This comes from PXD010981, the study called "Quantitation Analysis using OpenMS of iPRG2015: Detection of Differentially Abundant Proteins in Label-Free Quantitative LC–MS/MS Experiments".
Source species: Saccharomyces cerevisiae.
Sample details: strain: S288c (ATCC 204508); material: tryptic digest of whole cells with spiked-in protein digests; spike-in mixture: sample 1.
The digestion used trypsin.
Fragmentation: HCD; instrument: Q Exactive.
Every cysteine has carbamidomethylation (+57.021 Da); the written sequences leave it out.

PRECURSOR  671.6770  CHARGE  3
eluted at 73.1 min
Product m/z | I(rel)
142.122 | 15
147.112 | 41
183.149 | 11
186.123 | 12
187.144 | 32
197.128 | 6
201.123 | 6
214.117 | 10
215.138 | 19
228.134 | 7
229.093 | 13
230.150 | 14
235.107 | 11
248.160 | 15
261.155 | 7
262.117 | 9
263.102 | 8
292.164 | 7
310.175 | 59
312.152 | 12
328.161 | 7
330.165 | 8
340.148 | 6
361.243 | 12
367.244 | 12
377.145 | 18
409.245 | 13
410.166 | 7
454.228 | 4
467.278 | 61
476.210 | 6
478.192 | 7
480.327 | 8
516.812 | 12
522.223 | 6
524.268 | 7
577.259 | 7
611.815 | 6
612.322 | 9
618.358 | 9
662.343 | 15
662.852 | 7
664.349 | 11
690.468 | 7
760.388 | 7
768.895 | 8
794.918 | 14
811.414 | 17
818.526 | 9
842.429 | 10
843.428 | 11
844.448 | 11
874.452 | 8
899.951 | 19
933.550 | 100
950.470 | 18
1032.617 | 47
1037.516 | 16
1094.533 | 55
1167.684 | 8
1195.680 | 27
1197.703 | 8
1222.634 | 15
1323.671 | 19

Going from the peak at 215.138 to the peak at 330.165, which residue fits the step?
The difference is 115.027, which corresponds to aspartate (D), residue mass 115.027.

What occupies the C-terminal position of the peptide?
The residue is lysine (K).

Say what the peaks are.
* 147.112 = y1
* 187.144 = a2
* 197.128 = b2-H2O
* 215.138 = b2
* 230.150 = y2-H2O
* 248.160 = y2
* 312.152 = b3-H2O
* 330.165 = b3
* 361.243 = y3
* 377.145 = internal DFN
* 476.210 = internal DFNV
* 478.192 = internal TDFN
* 611.815 = y11++
* 662.343 = y12++
* 664.349 = y6
* 768.895 = y14++
* 811.414 = y7
* 842.429 = y15++
* 899.951 = y16++
* 950.470 = y17++
* 1037.516 = y9
* 1094.533 = y10
* 1222.634 = y11
* 1323.671 = y12

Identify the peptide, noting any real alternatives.
1. ITDFNVTKGPEFSTDLTK | 0.99